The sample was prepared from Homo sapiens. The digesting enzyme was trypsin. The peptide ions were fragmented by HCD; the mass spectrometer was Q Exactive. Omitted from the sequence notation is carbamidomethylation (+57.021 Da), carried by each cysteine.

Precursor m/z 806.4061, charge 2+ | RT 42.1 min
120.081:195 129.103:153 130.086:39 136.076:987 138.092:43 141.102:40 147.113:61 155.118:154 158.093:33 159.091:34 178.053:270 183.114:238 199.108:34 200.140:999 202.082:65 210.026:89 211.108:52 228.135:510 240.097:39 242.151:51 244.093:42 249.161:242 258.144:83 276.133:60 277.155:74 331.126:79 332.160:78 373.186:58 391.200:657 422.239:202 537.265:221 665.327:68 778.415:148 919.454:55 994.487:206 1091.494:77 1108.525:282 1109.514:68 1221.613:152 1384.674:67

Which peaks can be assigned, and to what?
147.113 y1 | 422.239 y3 | 537.265 y4 | 665.327 y5 | 778.415 y6 | 994.487 y8 | 1108.525 y9 | 1221.613 y10 | 1384.674 y11 | 228.135 b2 | 391.200 b3 | 129.103 y1-H2O | 130.086 y1-NH3 | 258.144 y2-NH3 | 1091.494 y9-NH3 | 211.108 b2-NH3 | 373.186 b3-H2O | 200.140 a2 | 202.082 internal NS | 242.151 internal LQ | 244.093 internal QD | 249.161 internal LY-CO | 276.133 internal FQ | 277.155 internal LY | 331.126 internal NSE | 120.081 immonium F | 136.076 immonium Y

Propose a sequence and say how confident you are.
NLYINSELQDFQK
Match confidence: 99%

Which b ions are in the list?
b2 and b3.

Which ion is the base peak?
For m/z 200.140, the assignment is a2: the first 2 residues (NL), charge 1+, minus CO.

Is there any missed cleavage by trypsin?
No site was missed.

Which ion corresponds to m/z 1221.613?
The peak at m/z 1221.613 is y10: the last 10 residues (INSELQDFQK), charge 1+.